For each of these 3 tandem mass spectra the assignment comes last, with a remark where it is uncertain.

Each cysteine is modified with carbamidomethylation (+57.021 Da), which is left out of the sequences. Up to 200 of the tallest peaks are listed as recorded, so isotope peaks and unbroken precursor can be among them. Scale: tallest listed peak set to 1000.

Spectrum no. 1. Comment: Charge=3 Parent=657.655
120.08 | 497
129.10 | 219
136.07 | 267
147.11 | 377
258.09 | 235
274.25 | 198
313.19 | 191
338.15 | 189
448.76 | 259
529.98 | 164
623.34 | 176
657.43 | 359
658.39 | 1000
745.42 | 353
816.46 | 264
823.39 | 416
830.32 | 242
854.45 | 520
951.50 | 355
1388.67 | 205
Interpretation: unknown
Neutral mass: 1969.943 Da

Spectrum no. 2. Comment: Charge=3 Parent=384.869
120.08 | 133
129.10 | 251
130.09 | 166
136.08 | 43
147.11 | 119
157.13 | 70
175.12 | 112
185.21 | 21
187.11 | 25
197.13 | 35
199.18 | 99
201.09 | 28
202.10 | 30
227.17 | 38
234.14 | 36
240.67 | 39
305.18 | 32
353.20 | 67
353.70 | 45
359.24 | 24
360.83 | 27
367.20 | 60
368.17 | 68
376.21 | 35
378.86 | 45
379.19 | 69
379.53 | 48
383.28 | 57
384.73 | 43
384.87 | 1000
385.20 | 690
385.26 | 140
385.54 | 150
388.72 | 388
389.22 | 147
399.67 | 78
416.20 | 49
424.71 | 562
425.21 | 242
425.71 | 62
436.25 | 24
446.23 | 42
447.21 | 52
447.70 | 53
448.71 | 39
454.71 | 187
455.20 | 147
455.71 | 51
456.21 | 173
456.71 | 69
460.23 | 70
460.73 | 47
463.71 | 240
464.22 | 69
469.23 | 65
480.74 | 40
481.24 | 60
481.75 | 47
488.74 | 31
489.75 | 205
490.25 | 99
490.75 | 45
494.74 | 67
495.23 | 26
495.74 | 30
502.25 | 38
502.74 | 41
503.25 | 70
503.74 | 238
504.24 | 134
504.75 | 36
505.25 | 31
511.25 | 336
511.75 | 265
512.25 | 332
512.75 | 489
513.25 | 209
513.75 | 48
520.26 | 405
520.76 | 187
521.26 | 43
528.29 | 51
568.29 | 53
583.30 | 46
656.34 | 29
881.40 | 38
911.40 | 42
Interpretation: not identified
Neutral mass: 1151.585 Da

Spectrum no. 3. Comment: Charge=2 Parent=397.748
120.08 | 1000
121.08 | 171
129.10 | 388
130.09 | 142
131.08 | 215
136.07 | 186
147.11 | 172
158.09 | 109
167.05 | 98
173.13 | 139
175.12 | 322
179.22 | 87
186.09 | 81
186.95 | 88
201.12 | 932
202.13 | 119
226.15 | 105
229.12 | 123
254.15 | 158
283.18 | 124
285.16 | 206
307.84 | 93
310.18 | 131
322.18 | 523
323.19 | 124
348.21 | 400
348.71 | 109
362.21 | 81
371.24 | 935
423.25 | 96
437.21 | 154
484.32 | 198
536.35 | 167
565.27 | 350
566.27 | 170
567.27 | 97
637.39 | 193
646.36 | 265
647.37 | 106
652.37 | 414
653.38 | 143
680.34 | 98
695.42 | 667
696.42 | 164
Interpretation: none found
Neutral mass: 793.481 Da

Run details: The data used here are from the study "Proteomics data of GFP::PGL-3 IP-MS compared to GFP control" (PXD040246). Sample origin: Caenorhabditis elegans. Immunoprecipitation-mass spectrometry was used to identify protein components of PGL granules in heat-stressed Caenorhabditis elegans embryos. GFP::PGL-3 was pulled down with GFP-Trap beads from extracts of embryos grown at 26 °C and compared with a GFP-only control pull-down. The sample: material: embryos; treatment: heat stress (26 °C); extract: GFP-Trap immunoprecipitation. Digest: trypsin. Setup: Orbitrap Exploris 480, HCD.